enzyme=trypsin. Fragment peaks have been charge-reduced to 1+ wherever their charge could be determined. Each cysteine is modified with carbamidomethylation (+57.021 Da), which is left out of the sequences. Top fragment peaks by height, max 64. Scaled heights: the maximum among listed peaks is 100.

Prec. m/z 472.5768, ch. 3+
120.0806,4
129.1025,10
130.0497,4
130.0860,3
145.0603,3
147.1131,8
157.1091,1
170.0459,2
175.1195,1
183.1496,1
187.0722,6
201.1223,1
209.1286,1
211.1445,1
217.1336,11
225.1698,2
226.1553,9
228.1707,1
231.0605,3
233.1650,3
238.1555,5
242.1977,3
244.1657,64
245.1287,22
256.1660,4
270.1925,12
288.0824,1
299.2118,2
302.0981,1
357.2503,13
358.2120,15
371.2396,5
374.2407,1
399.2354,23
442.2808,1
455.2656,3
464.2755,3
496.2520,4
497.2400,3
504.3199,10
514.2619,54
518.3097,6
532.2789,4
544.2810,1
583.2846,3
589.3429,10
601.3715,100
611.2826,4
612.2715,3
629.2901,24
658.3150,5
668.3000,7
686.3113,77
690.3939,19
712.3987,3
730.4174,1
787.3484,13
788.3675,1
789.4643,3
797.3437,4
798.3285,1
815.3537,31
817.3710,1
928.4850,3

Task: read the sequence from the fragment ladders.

Precursor neutral mass is 1414.709 Da (m/z 472.5768, charge state 3+).

Start at 19.018 (water plus a proton) and follow the y series from the C-terminus:
y1 147.1131: +128.0953 = K
y2 244.1657: +97.0526 = P
y3 357.2503: +113.0846 = L/I
y4 504.3199: +147.0696 = F
y5 601.3715: +97.0516 = P
y6 730.4174: +129.0459 = E
From: last y ion; to: whole peptide (MH+); difference: 685.30 = an open gap

The b-ion series, read from the N-terminus, with a start of 1.007 (one proton):
b2 270.1925: +269.1852 = maybe L/I + R; order not shown
b3 399.2354: +129.0429 = E
b4 514.2619: +115.0265 = D
b5 629.2901: +115.0282 = a gap consistent with D
b6 686.3113: +57.0212 = G
b7 815.3537: +129.0424 = E

So far the sequence reads <269.1852>ED<115.0282>GEPFLPK, with masses in place of the unread parts. L = Leu or Ile.

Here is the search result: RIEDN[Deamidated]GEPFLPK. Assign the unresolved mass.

The gap of 269.1852 is RI, calculated 269.185.
The gap of 115.0282 is N[Deamidated], calculated 115.027.
Total: 1414.709 Da calculated, 1414.709 Da from the precursor.

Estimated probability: 99%
Interpreted peaks: immonium F (120.0806); y1-H2O (129.1025); y1-NH3 (130.0860); y1 (147.1131); internal LP-CO (183.1496); internal GE (187.0722); internal LP (211.1445); internal PF-CO (217.1336); y2-H2O (226.1553); internal DN[Deamidated] (231.0605); a2 (242.1977); y2 (244.1657); internal PF (245.1287); b2 (270.1925); internal DN[Deamidated]G (288.0824); internal N[Deamidated]GE (302.0981); y3 (357.2503); internal PFL (358.2120); a3 (371.2396); b3 (399.2354); internal PFLP (455.2656); b4-H2O (496.2520); b4-NH3 (497.2400); y4 (504.3199); b4 (514.2619); y5 (601.3715); b5-H2O (611.2826); b5 (629.2901); a6 (658.3150); b6-H2O (668.3000); b6 (686.3113); y6-H2O (712.3987); y6 (730.4174); b7-H2O (797.3437); b7-NH3 (798.3285); b7 (815.3537)